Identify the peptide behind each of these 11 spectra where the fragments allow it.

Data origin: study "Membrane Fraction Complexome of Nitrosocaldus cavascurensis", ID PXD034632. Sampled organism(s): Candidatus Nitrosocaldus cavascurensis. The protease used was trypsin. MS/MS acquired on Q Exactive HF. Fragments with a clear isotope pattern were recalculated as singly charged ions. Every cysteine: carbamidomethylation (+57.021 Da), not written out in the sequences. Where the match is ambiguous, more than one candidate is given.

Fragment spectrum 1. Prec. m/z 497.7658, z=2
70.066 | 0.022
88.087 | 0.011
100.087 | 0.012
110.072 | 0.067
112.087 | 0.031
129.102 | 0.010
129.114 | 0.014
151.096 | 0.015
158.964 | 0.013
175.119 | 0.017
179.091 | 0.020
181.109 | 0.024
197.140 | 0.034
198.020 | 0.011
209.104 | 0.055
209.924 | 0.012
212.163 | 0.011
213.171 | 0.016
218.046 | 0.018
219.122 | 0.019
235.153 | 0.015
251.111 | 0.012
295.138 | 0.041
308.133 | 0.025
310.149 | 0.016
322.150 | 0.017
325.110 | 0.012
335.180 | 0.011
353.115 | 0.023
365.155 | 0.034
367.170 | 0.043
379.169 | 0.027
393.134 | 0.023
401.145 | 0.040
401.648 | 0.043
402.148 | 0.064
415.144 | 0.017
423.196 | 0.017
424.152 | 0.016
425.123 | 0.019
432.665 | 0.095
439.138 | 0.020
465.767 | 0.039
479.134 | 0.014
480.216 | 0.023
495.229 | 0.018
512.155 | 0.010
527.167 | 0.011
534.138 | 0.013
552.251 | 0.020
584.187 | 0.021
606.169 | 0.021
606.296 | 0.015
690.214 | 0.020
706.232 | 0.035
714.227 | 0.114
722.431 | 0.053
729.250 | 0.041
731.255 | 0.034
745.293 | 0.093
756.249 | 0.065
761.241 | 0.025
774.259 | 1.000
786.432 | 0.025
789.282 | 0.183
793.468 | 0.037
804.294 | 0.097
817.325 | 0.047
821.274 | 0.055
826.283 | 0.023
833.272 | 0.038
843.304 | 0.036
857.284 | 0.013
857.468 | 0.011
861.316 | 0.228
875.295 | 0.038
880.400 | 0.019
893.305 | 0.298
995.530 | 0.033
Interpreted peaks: H immonium at 110.072, R-NH3 immonium at 112.087, R immonium at 129.114, y1 at 175.119, a2 at 181.109, b2 at 209.104, prec-CH4SO++ at 465.767, y6-CH4SO at 722.431, y6 at 786.432, y7-CH4SO at 793.468, y7 at 857.468
Proposed sequence: HALTIHM[Oxidation]R [good, 90%]
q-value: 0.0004
Organism: Candidatus Nitrosocaldus
Order not shown by the fragments: L3-M7

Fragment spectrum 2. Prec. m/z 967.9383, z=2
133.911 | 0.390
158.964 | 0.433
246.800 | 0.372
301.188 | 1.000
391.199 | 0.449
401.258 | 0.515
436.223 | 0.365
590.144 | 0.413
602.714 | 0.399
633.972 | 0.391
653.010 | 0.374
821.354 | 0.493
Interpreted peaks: y3 at 391.199, b7 at 821.354
Proposed sequence: VCFPSETSVSGFVM[Oxidation]PM[Oxidation]K [tentative, 60%]; or something else [tentative, 40%]

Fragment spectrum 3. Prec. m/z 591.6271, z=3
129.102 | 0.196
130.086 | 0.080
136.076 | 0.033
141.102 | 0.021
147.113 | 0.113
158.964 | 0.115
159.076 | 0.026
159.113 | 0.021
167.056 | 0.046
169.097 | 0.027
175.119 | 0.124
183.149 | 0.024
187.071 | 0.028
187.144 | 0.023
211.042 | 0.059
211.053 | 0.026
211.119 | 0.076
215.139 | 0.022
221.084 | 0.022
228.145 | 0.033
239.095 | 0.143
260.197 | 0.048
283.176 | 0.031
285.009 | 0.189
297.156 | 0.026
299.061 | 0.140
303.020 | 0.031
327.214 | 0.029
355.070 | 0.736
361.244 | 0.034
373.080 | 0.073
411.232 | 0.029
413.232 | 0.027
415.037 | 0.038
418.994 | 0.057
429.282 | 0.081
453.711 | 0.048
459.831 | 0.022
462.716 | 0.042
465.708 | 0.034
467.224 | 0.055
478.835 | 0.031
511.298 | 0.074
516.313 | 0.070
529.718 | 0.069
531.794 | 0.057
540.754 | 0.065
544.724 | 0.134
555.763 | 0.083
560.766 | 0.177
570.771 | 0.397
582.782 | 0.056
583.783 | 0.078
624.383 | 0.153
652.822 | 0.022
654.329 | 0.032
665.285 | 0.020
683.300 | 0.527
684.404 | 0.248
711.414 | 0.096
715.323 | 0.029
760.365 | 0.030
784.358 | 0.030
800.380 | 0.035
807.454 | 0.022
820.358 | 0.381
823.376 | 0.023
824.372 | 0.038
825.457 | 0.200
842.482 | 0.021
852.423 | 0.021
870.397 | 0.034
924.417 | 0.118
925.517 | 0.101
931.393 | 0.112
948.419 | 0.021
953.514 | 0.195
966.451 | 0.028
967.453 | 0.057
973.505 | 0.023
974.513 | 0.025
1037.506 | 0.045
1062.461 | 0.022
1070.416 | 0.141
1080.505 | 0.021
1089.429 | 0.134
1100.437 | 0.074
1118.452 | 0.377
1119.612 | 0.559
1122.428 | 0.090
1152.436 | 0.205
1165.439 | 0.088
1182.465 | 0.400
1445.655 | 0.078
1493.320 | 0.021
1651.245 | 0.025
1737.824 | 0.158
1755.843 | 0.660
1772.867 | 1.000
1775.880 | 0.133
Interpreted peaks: Y immonium at 136.076, y1 at 175.119, b2-NH3 at 211.119, b2 at 228.145, b3 at 327.214, b8++ at 413.232, y7-H2O++ at 465.708, y3 at 467.224, b5 at 511.298, b6 at 624.383, y5-H2O at 665.285, y5 at 683.300, b7 at 711.414, y12-NH3++ at 715.323, b8-H2O at 807.454, y6 at 820.358, b8 at 825.457, a9 at 925.517, y7-NH3 at 931.393, y7 at 948.419, b9 at 953.514, y8 at 1062.461, prec at 1772.867
Proposed sequence: ARVPSISNQHSEYER [firm, 99%]
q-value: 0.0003
Organism: Candidatus Nitrosocaldus
Order not shown by the fragments: A1-R2, P4-S5, S11-E12, Y13-E14

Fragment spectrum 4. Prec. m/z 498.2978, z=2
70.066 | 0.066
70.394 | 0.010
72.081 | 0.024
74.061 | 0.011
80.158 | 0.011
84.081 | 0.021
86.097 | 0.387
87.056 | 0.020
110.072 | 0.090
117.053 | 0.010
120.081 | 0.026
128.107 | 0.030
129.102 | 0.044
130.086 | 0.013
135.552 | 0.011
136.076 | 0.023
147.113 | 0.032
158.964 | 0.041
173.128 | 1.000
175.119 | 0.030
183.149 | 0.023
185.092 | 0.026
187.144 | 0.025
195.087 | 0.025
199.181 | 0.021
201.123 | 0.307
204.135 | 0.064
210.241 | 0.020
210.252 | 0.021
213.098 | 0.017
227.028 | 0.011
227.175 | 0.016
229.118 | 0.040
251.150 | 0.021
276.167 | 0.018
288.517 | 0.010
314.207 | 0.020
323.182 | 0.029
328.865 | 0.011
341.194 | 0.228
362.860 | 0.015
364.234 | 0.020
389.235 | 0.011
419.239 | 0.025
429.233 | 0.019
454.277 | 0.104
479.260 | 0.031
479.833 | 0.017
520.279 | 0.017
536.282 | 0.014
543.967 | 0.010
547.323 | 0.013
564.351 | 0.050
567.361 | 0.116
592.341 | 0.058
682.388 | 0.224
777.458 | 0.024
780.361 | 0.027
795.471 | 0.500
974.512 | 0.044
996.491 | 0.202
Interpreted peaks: K-NH3 immonium at 84.081, L/I immonium at 86.097, H immonium at 110.072, y1-H2O at 129.102, y1-NH3 at 130.086, y1 at 147.113, a2 at 173.128, internal HG at 195.087, internal IL-CO at 199.181, b2 at 201.123, y2 at 204.135, internal IL at 227.175, internal LD at 229.118, internal LH at 251.150, b3 at 314.207, y3-H2O at 323.182, y3 at 341.194, internal ILH at 364.234, y7-H2O++ at 389.235, b4 at 429.233, y4 at 454.277, internal DILH at 479.260, y5 at 567.361, y6 at 682.388, y7-H2O at 777.458, y7 at 795.471
Proposed sequence: SILDILHGK [firm, 99%]
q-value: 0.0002
Organism: Candidatus Nitrosocaldus
Order not shown by the fragments: S1-I2

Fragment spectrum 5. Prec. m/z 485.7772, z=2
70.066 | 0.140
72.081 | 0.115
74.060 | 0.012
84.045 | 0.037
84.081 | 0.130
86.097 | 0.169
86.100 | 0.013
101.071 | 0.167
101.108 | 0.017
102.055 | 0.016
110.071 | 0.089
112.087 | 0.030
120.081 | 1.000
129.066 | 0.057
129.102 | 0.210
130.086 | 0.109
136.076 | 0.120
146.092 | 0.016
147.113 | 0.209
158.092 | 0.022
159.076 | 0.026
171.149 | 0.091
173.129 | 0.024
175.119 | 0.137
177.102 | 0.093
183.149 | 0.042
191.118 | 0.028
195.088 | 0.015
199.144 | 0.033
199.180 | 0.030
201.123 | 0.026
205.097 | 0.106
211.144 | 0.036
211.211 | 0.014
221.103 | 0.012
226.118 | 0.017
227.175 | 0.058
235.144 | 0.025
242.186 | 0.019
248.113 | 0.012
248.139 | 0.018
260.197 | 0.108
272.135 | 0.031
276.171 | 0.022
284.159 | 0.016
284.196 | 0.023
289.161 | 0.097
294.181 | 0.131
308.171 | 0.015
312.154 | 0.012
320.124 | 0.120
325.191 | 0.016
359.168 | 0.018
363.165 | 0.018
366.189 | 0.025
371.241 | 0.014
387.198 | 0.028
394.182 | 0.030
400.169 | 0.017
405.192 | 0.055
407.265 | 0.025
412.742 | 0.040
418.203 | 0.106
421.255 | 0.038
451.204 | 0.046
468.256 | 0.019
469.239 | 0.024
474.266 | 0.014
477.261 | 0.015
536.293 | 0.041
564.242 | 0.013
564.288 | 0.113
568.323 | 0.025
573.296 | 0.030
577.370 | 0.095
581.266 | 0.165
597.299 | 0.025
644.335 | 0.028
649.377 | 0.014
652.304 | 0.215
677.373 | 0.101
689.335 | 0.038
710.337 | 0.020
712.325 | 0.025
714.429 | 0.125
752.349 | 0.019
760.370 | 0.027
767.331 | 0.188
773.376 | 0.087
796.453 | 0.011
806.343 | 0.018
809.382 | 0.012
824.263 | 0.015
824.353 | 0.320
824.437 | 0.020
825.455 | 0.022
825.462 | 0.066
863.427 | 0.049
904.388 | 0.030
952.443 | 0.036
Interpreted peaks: Q-NH3 immonium at 84.045, K-NH3 immonium at 84.081, L/I immonium at 86.097, a2 at 101.071, K immonium at 101.108, H immonium at 110.071, F immonium at 120.081, b2 at 129.066, y1-H2O at 129.102, y1-NH3 at 130.086, y1 at 147.113, y2-H2O at 276.171, internal GII at 284.196, y2 at 294.181, internal HGI at 308.171, a4 at 366.189, b4 at 394.182, y3 at 407.265, internal HGII at 421.255, b5 at 451.204, prec-NH3++ at 477.261, a6 at 536.293, b6 at 564.288, y5 at 577.370, a7 at 649.377, b7 at 677.373, y6 at 714.429, b8 at 824.437, y7-NH3 at 825.462
Proposed sequence: GAQHGIIFK [firm, 99%]
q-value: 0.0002
Organism: Candidatus Nitrosocaldus
Order not shown by the fragments: G1-A2

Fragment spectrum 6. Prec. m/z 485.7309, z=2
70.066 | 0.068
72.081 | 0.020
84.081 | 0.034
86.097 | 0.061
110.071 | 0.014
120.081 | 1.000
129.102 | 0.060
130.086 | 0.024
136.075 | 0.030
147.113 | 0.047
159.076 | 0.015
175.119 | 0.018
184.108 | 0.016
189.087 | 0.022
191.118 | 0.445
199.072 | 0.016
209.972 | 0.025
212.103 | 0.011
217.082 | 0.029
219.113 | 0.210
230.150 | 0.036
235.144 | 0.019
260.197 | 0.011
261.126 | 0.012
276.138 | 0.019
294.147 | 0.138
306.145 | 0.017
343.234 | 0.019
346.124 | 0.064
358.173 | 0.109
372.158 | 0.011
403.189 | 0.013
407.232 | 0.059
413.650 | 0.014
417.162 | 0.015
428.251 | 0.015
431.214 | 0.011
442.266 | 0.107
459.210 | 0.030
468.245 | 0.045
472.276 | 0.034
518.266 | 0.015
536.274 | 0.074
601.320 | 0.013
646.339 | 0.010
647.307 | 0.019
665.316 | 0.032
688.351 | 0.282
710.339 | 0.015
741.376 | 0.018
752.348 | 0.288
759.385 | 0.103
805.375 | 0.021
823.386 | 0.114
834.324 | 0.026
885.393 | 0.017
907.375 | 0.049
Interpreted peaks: K-NH3 immonium at 84.081, L/I immonium at 86.097, F immonium at 120.081, y1-H2O at 129.102, y1-NH3 at 130.086, y1 at 147.113, internal AS at 159.076, internal SE-CO at 189.087, a2 at 191.118, internal SE-H2O at 199.072, internal SE at 217.082, b2 at 219.113, y2-CH4SO at 230.150, internal IM[Oxidation] at 261.126, y2-H2O at 276.138, y2 at 294.147, b3 at 306.145, y3-CH4SO at 343.234, internal SEE at 346.124, y7-H2O++ at 403.189, y3 at 407.232, internal ASEE at 417.162, internal SEEI at 459.210, y4-CH4SO at 472.276, y4-H2O at 518.266, y4 at 536.274, y5-CH4SO at 601.320, y5-H2O at 647.307, y5 at 665.316, y6-CH4SO at 688.351, y6 at 752.348, y7-CH4SO at 759.385, y7-H2O at 805.375, y7 at 823.386
Proposed sequence: FASEEIM[Oxidation]K [firm, 99%]
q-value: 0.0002
Organism: Candidatus Nitrosocaldus
Order not shown by the fragments: none

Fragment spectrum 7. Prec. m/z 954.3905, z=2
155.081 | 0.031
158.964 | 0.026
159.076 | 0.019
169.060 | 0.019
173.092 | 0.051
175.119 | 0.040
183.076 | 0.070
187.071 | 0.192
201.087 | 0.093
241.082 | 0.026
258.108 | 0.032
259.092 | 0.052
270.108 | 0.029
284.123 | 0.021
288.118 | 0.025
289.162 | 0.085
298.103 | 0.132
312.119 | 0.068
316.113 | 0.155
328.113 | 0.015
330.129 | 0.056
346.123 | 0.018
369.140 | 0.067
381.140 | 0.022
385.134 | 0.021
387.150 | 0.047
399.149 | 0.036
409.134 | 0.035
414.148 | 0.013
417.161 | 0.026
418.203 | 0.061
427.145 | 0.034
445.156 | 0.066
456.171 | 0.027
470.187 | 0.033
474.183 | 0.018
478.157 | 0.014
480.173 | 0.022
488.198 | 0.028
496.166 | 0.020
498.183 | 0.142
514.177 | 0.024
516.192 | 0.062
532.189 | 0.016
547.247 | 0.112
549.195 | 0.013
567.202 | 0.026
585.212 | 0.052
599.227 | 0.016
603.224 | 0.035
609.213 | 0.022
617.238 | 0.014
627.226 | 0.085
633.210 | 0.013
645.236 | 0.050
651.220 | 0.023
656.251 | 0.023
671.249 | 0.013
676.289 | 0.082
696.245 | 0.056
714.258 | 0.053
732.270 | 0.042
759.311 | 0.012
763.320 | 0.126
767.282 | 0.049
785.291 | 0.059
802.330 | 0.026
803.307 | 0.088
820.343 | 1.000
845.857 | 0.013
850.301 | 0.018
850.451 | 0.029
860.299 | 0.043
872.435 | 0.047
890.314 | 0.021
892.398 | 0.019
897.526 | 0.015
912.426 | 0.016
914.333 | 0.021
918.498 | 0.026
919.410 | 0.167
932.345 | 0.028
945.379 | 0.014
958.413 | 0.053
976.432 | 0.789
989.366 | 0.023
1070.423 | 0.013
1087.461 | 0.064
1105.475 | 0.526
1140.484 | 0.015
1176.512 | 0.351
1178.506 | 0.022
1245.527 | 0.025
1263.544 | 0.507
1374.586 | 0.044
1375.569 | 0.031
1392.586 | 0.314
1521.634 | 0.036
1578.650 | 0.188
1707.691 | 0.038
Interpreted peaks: internal SA at 159.076, internal EG-H2O at 169.060, a2 at 173.092, y1 at 175.119, b2-H2O at 183.076, internal EG at 187.071, b2 at 201.087, internal EE-H2O at 241.082, internal AEG at 258.108, internal EE at 259.092, internal ESA-H2O at 270.108, internal ESA at 288.118, y2 at 289.162, internal EGE-H2O at 298.103, b3-H2O at 312.119, internal EGE at 316.113, internal EES-H2O at 328.113, b3 at 330.129, internal EES at 346.123, b4-H2O at 369.140, b4 at 387.150, internal EESA at 417.161, y3 at 418.203, internal EGEE at 445.156, a5 at 488.198, b5-H2O at 498.183, b5 at 516.192, y4 at 547.247, a6 at 617.238, b6-H2O at 627.226, b6 at 645.236, y5 at 676.289, b7-H2O at 714.258, b7 at 732.270, y6 at 763.320, b8-H2O at 785.291, y7-H2O at 802.330, b8 at 803.307, y7 at 820.343, b9-H2O at 914.333, y8 at 919.410, b9 at 932.345, prec-H2O++ at 945.379, y9-H2O at 958.413, y9 at 976.432, b10 at 989.366, b11-H2O at 1070.423, y10-H2O at 1087.461, y10 at 1105.475, y11 at 1176.512, y12-H2O at 1245.527, y12 at 1263.544, y13-H2O at 1374.586, y13-NH3 at 1375.569, y13 at 1392.586, y14 at 1521.634, y15 at 1578.650, y16 at 1707.691
Proposed sequence: EAEGEESAEGVGSEEENR [firm, 99%]
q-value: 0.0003
Organism: Candidatus Nitrosocaldus
Order not shown by the fragments: E1-A2

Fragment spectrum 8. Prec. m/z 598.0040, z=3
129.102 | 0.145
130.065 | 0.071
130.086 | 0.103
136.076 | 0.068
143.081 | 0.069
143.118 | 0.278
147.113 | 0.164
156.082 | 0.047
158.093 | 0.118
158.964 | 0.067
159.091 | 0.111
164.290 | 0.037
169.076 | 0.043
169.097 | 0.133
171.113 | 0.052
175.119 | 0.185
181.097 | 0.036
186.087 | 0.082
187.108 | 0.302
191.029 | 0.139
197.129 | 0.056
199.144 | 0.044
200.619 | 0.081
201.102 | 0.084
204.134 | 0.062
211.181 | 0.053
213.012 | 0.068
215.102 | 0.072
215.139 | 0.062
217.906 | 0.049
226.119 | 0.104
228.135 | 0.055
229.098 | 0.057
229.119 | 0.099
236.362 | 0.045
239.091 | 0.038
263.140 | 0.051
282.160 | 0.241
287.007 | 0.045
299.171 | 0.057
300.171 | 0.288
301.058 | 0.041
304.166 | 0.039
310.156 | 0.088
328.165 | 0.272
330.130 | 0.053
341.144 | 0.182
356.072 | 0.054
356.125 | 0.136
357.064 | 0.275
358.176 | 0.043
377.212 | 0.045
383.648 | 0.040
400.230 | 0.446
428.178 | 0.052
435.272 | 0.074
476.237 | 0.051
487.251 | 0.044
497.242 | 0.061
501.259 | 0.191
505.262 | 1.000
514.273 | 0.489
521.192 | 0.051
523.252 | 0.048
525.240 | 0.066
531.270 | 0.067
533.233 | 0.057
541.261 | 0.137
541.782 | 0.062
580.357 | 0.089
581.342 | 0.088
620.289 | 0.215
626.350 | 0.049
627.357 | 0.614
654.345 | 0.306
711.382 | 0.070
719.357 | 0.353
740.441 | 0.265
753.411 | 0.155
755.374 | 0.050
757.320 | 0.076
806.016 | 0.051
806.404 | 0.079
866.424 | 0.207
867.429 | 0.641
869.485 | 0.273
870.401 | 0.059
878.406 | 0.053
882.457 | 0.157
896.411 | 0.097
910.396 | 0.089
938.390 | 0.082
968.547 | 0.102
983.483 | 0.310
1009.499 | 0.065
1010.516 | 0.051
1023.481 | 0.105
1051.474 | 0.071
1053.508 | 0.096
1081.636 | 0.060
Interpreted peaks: a2 at 143.118, y1-NH3 at 158.093, b2 at 171.113, y1 at 175.119, y4++ at 200.619, internal PAG at 226.119, internal PQD at 341.144, y4 at 400.230, internal PQDS at 428.178, y5-NH3 at 497.242, y5 at 514.273, internal PQDSL at 541.261, y6 at 627.357, internal PQDSLI at 654.345, y7 at 740.441, y8 at 869.485, y9 at 968.547, y10 at 1081.636
Proposed sequence: GIPQDSLIVEIINPAGR [firm, 99%]
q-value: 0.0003
Organism: Candidatus Nitrosocaldus
Order not shown by the fragments: G1-I2, P3-L7, P14-G16

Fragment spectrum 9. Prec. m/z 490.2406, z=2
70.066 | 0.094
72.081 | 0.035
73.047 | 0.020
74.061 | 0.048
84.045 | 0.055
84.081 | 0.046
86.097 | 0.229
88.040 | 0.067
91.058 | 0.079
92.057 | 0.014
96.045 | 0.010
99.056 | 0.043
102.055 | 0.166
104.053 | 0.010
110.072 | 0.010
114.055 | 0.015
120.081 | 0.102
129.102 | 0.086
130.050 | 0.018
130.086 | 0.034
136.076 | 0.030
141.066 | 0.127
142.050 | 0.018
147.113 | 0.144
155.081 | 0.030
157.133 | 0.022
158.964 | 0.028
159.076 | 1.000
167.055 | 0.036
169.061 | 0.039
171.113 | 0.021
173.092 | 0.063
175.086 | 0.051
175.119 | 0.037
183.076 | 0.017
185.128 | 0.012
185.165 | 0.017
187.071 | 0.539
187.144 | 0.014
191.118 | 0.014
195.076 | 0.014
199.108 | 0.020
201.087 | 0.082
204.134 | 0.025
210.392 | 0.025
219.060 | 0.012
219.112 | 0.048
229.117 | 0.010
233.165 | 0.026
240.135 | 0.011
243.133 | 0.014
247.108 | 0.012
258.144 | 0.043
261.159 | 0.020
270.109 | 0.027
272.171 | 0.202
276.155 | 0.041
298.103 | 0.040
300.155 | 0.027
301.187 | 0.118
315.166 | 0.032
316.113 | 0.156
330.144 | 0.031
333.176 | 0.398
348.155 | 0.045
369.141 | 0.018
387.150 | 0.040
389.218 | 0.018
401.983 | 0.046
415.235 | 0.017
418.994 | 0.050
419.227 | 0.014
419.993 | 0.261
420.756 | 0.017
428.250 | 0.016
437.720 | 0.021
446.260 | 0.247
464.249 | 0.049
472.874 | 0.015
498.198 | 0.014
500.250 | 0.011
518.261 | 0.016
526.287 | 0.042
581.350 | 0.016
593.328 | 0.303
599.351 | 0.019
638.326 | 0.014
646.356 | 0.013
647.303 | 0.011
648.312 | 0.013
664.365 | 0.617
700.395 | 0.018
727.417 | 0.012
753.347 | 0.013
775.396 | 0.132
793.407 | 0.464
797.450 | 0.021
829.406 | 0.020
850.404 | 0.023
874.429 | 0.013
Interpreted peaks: E-H2O immonium at 84.045, K-NH3 immonium at 84.081, L/I immonium at 86.097, a1 at 88.040, E immonium at 102.055, F immonium at 120.081, y1-H2O at 129.102, y1-NH3 at 130.086, y1 at 147.113, a2 at 159.076, b2-H2O at 169.061, internal LG at 171.113, internal AE-CO at 173.092, internal AE-H2O at 183.076, b2 at 187.071, internal AF-CO at 191.118, internal AE at 201.087, internal AF at 219.112, internal FL-CO at 233.165, y2-H2O at 258.144, internal FL at 261.159, y2 at 276.155, b3-H2O at 298.103, internal LGE at 300.155, y3-H2O at 315.166, b3 at 316.113, internal EAF-H2O at 330.144, y3 at 333.176, internal EAF at 348.155, b4-H2O at 369.141, b4 at 387.150, internal AFLG at 389.218, y4-H2O at 428.250, y4 at 446.260, y5 at 593.328, y6-H2O at 646.356, b6 at 647.303, y6 at 664.365, y7-H2O at 775.396, y7 at 793.407
Proposed sequence: DAEAFLGEK [firm, 99%]
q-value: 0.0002
Organism: Candidatus Nitrosocaldus
Order not shown by the fragments: D1-A2

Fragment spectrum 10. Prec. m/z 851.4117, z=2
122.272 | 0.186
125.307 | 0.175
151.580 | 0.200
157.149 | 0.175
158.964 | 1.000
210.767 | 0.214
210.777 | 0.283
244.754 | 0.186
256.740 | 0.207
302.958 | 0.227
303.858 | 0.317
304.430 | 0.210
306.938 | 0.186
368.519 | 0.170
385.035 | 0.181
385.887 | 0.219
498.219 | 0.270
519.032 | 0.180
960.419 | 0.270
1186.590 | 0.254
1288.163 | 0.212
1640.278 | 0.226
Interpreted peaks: b5-H2O at 498.219, y8 at 960.419, y10 at 1186.590
Proposed sequence: EDGTIILYDFGM[Oxidation]VGR [tentative, 60%]; or something else [tentative, 40%]

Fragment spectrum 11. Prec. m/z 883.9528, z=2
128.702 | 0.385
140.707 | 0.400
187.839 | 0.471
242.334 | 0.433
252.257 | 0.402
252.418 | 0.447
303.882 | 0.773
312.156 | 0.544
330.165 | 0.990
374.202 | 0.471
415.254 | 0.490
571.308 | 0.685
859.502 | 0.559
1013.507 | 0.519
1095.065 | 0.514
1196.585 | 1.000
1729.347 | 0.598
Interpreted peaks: b3-H2O at 312.156, b3 at 330.165, b5 at 571.308, y10 at 1196.585
Proposed sequence: ITDLQLNMDKEFTAK [tentative, 60%]; or something else [tentative, 40%]